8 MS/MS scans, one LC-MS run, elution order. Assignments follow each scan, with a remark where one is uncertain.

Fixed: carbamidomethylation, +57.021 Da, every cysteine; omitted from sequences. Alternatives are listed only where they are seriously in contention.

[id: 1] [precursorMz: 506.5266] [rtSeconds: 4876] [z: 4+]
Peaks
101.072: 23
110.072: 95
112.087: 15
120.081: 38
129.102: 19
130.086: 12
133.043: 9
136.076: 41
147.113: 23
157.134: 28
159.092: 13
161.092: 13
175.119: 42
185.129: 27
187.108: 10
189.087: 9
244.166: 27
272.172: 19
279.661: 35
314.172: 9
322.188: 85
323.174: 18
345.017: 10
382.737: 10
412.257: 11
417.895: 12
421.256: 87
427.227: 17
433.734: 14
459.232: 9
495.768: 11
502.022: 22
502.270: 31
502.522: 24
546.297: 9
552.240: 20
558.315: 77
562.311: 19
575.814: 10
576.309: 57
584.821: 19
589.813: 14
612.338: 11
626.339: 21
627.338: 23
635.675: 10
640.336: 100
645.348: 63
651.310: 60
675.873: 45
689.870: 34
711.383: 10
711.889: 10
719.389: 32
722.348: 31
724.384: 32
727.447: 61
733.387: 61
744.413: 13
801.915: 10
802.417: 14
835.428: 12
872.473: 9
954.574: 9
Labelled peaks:
ion	m/z
y1	175.119
y2	322.188
y3	421.256
y4	558.315
y4(2+)	279.661
y5	645.348
y5(2+)	323.174
y6	744.413
y7	872.473
y16(3+)	612.338
b2	189.087
b5	459.232
b9(2+)	433.734
b11(2+)	576.309
b12(2+)	640.336
b12(3+)	427.227
b13(2+)	689.870
b14(2+)	733.387
b15(2+)	801.915
y5-H2O	627.338
y5-H2O(2+)	314.172
b14-H2O(2+)	724.384
a2	161.092
prec-H2O(4+)	502.022
prec-NH3(4+)	502.270
VS internal	187.108
imm(Q)	101.072
imm(H)	110.072
imm(R-NH3)	112.087
imm(F)	120.081
imm(W)	159.092
prec-NH3(4+) isotope	502.522
b15(2+) isotope	802.417
Plausible peptides:
  TSGRGPPGRWVQVSHVFR (prob. 99%)
Explained intensity: 63%
Protein: F-box only protein 50 (NCCRP1, Q6ZVX7)
Order not shown by the fragments: T1-S2, G3-G5, P6-R9, W10-V11

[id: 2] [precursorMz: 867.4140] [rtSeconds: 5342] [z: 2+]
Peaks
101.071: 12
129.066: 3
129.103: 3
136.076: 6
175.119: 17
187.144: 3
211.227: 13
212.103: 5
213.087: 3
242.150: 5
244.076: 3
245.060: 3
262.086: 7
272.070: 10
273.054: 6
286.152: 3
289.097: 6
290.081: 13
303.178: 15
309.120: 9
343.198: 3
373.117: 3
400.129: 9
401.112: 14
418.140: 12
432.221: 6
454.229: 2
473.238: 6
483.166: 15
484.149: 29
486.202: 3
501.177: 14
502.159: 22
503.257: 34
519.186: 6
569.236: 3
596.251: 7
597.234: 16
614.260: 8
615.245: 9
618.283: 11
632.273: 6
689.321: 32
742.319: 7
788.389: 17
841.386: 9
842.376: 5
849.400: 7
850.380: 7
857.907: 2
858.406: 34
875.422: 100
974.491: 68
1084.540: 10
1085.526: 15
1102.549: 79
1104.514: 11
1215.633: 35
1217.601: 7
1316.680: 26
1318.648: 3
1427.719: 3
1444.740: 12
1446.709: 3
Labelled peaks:
ion	m/z
y1	175.119
y2	303.178
y3	432.221
y4	503.257
y5	618.283
y6	689.321
y7	788.389
y8	875.422
y9	974.491
y10	1102.549
y11	1215.633
y12	1316.680
y13	1444.740
b2	290.081
b3	418.140
b4	519.186
b5	632.273
y2-NH3	286.152
y10-H2O	1084.540
y10-NH3	1085.526
y13-NH3	1427.719
b2-H2O	272.070
b2-NH3	273.054
b3-H2O	400.129
b3-NH3	401.112
b4-H2O	501.177
b4-NH3	502.159
b5-H2O	614.260
b5-NH3	615.245
b6-H2O	742.319
b7-H2O	841.386
b7-NH3	842.376
a2	262.086
prec-H2O(2+)	858.406
LQ internal	242.150
CQ internal	289.097
QTL internal	343.198
imm(Q)	101.071
Plausible peptides:
  Q[+0.9840]CQTLQVSVADAEQR (prob. 85%)
  QCQ[+0.9840]TLQVSVADAEQR (prob. 15%)
The peaks do not settle the modification site.
Explained intensity: 80%
Protein: Keratin, type II cytoskeletal 4 (KRT4, P19013)
Order not shown by the fragments: Q1-C2

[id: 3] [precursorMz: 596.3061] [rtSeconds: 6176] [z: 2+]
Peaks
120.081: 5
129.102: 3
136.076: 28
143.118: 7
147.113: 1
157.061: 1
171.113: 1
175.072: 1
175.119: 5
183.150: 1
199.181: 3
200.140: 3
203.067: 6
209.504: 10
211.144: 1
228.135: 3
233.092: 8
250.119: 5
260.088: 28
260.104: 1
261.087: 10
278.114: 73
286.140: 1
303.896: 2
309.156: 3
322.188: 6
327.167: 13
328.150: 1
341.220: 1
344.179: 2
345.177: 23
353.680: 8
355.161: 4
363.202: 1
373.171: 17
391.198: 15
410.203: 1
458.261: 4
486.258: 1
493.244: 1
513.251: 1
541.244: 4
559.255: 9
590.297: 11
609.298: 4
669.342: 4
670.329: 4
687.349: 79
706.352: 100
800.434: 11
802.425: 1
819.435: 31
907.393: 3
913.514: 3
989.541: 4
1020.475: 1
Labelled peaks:
ion	m/z
y1	147.113
y4	493.244
y5	590.297
y6	687.349
y6(2+)	344.179
y7	800.434
y8	913.514
b2	278.114
b3	391.198
y1-H2O	129.102
y6-H2O	669.342
y6-NH3	670.329
b2-H2O	260.104
b2-NH3	261.087
a2	250.119
a3	363.202
LP-CO internal	183.150
NI-CO internal	200.140
LP internal	211.144
NI internal	228.135
NIL internal	341.220
PPTN internal	410.203
PPTNM internal	541.244
imm(Y)	136.076
Plausible peptides:
  YNILPPTNMK selected as M+1 (prob. 90%)
Explained intensity: 46%
Protein: Alpha-2-macroglobulin-like protein 1 (A2ML1, A8K2U0)
Order not shown by the fragments: Y1-N2, T7-M9

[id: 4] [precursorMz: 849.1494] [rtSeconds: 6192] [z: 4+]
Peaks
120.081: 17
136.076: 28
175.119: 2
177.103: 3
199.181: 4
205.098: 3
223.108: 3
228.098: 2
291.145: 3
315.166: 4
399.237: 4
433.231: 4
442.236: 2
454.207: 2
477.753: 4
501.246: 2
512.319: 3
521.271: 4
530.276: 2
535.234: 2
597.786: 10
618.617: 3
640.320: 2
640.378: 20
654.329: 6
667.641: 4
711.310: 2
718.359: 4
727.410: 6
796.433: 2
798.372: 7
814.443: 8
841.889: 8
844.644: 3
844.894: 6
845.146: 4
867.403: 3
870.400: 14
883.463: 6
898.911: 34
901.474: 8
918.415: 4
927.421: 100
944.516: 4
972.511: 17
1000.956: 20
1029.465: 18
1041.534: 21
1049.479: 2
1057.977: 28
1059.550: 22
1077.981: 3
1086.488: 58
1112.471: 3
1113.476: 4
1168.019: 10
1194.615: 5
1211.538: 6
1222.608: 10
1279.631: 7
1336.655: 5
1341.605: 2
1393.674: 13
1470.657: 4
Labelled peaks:
ion	m/z
y1	175.119
y6	711.310
y8	867.403
y12(2+)	597.786
y13(2+)	654.329
y14(2+)	718.359
y15(2+)	798.372
y16(2+)	841.889
y17(2+)	870.400
y18(2+)	898.911
y19(2+)	927.421
y19(3+)	618.617
y20(2+)	1000.956
y20(3+)	667.641
y21(2+)	1029.465
y22(2+)	1057.977
y23(2+)	1086.488
y24(2+)	1168.019
y25(2+)	1211.538
b3	399.237
b4	512.319
b5	640.378
b6	727.410
b7	814.443
b8	901.474
b9	972.511
b10	1059.550
b10(2+)	530.276
b11	1222.608
b12	1279.631
b12(2+)	640.320
b13	1336.655
b14	1393.674
y19-H2O(2+)	918.415
y23-NH3(2+)	1077.981
b7-H2O	796.433
b8-H2O	883.463
b8-H2O(2+)	442.236
b9-H2O(2+)	477.753
b10-H2O	1041.534
b10-H2O(2+)	521.271
a9	944.516
a11	1194.615
prec-H2O(4+)	844.644
prec-NH3(4+)	844.894
GF-CO internal	177.103
GF internal	205.098
imm(F)	120.081
imm(Y)	136.076
prec-NH3(4+) isotope	845.146
Plausible peptides:
  [+42.0106]-SLRLQSSSASYGGGFGGGSCQLGGGRGVSTCSTR (prob. 99%)
Explained intensity: 93%
Protein: Keratin, type I cytoskeletal 13 (KRT13, P13646)
Order not shown by the fragments: S1-R3, G23-R26, G27-V28, S29-T33

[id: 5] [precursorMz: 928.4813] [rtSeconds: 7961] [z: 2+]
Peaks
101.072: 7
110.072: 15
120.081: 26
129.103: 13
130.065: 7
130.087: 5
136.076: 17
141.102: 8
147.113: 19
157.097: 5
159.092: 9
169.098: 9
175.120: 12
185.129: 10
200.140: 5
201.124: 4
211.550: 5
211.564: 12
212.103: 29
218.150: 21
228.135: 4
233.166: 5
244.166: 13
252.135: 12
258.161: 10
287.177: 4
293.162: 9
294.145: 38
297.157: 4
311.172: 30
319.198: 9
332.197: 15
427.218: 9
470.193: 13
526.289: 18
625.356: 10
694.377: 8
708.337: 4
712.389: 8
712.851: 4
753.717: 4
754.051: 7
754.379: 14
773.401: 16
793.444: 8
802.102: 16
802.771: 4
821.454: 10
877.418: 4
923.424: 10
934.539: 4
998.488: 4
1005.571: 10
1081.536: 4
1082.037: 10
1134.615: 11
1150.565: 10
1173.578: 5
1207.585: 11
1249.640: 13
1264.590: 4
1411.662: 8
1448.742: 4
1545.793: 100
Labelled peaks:
ion	m/z
y1	175.120
y6	821.454
y7	934.539
y8	1005.571
y9	1134.615
y10	1249.640
y12	1448.742
y13	1545.793
y13(2+)	773.401
b2	212.103
b3	311.172
b3-H2O	293.162
b3-NH3	294.145
PA-CO internal	141.102
PA internal	169.098
AL internal	185.129
PAQ internal	297.157
imm(Q)	101.072
imm(Y)	136.076
Plausible peptides:
  NPVPAQDEALYQ[+0.9840]QLLR (prob. 50%)
  NPVPAQDEALYQQ[+0.9840]LLR (prob. 45%)
The peaks do not settle the modification site.
Protein: Chloride intracellular channel protein 3 (CLIC3, O95833)

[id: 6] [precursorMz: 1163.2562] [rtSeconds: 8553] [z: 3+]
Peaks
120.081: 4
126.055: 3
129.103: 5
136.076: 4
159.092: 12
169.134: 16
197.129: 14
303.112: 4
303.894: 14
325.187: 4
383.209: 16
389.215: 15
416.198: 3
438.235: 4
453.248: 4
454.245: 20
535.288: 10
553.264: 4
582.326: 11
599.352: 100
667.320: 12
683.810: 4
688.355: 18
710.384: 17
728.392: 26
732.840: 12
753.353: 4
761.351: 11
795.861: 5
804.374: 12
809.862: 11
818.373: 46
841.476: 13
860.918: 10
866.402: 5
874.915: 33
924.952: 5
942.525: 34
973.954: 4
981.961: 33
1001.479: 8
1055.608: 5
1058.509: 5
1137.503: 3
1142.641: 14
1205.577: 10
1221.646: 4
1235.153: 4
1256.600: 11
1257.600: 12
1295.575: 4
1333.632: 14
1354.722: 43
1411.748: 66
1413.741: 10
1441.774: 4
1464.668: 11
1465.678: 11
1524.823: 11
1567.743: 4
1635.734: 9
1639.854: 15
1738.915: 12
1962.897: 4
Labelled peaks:
ion	m/z
y3	389.215
y5	599.352
y6	728.392
y7	841.476
y8	942.525
y9	1055.608
y10	1142.641
y12	1354.722
y13	1411.748
y14	1524.823
y15	1639.854
y16	1738.915
b2	197.129
b3	383.209
b4	454.245
b6	688.355
b9	1001.479
b10	1058.509
b11	1205.577
b12	1333.632
b12(2+)	667.320
b13	1464.668
b13(2+)	732.840
b14(2+)	761.351
b15	1635.734
b15(2+)	818.373
b16(2+)	874.915
b18(2+)	981.961
y1-H2O	129.103
y5-NH3	582.326
y6-H2O	710.384
b15-NH3(2+)	809.862
b16-NH3(2+)	866.402
a2	169.134
MGN internal	303.112
PLN internal	325.187
MGNI internal	416.198
PLNQ internal	453.248
imm(F)	120.081
imm(W)	159.092
b13 isotope	1465.678
Plausible peptides:
  PVWAPHPTDGFQMGNIVDIGPDSLTIEPLNQK selected as M+1 (prob. 90%)
Explained intensity: 84%
Protein: Unconventional myosin-VI (MYO6, Q9UM54)
Order not shown by the fragments: P1-V2, P5-H6, P7-D9, P21-D22, P28-L29, N30-K32

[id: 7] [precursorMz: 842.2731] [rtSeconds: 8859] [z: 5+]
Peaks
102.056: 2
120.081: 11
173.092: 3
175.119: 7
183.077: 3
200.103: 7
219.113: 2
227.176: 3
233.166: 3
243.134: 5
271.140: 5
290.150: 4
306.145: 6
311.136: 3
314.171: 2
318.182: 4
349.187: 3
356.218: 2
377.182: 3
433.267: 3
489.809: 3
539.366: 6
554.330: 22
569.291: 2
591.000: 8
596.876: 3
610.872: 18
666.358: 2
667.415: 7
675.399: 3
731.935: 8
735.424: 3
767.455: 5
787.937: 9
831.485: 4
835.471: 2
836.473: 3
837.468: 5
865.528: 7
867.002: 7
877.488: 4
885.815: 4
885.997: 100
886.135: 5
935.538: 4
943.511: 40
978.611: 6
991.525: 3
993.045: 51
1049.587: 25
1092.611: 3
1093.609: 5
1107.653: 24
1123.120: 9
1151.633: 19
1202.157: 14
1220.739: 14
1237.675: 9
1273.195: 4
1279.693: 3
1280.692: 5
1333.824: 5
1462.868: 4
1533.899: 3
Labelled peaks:
ion	m/z
y1	175.119
y5	666.358
y8	991.525
y13(2+)	787.937
y14(2+)	837.468
y15(2+)	885.997
y15(3+)	591.000
y16(2+)	943.511
y17(2+)	993.045
y18(2+)	1049.587
y19(2+)	1123.120
y20(2+)	1151.633
y21(2+)	1202.157
y22(2+)	1237.675
y23(2+)	1273.195
b5	539.366
b9	865.528
b9(2+)	433.267
b10	978.611
b10(2+)	489.809
b11	1107.653
b11(2+)	554.330
b12	1220.739
b12(2+)	610.872
b13	1333.824
b13(2+)	667.415
b14	1462.868
b14(2+)	731.935
b15	1533.899
b15(2+)	767.455
b16(2+)	831.485
b17(2+)	867.002
y15-NH3(2+)	877.488
TA internal	173.092
AQ internal	200.103
LL internal	227.176
LE internal	243.134
AQA internal	271.140
TGF internal	306.145
ALE internal	314.171
GFI internal	318.182
LEL internal	356.218
ATGF internal	377.182
PGTALE internal	569.291
imm(E)	102.056
imm(F)	120.081
Plausible peptides:
  IGLVRPGTALELLEAQAATGFIVDPVSNLRLPVEEAYKR selected as M+1 (prob. 90%)
Explained intensity: 89%
Protein: Desmoplakin (DSP, P15924)
Order not shown by the fragments: I1-R5, P6-A9, S27-L31, P32-E34, E35-K38

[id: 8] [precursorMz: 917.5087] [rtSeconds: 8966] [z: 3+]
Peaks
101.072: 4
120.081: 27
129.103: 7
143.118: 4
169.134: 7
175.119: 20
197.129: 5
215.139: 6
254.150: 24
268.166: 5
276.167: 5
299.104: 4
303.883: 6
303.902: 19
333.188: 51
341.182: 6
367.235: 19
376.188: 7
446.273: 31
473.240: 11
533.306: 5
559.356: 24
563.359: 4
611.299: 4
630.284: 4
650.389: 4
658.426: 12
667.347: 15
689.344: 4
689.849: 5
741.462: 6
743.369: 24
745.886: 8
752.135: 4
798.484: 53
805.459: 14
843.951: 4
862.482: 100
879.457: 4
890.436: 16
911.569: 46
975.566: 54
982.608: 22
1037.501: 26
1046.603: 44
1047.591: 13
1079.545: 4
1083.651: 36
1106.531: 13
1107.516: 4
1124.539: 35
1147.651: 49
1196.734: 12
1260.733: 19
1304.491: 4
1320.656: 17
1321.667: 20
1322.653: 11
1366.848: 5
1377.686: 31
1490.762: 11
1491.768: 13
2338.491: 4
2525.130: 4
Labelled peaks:
ion	m/z
y1	175.119
y2	276.167
y3	333.188
y4	446.273
y5	559.356
y6	658.426
y7	805.459
y8	862.482
y9	975.566
y10	1046.603
y11	1147.651
y12	1260.733
b6	630.284
b7	743.369
b8	890.436
b9	1037.501
b10	1124.539
b11(2+)	611.299
b12	1320.656
b13	1377.686
b13(2+)	689.344
b14	1490.762
b14(2+)	745.886
y7-CH4SO	741.462
y8-CH4SO	798.484
y9-CH4SO	911.569
y10-CH4SO	982.608
y11-CH4SO	1083.651
y12-CH4SO	1196.734
y14-CH4SO	1366.848
b10-H2O	1106.531
b10-NH3	1107.516
b16-H2O(2+)	843.951
b17-H2O(2+)	879.457
PV-CO internal	169.134
PV internal	197.129
LT internal	215.139
PVG internal	254.150
SPVG internal	341.182
PVGI internal	367.235
imm(F)	120.081
b13(2+) isotope	689.849
b12 isotope	1321.667
b14 isotope	1491.768
Plausible peptides:
  KTNDGNIFFSPVGILTAIGM[+15.9949]VLLGTR (prob. 99%)
Explained intensity: 87%
Protein: Serpin B13 (SERPINB13, Q9UIV8)
Order not shown by the fragments: K1-N6

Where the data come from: The origin of the sample is Homo sapiens. Digested with trypsin. Frag. method: HCD.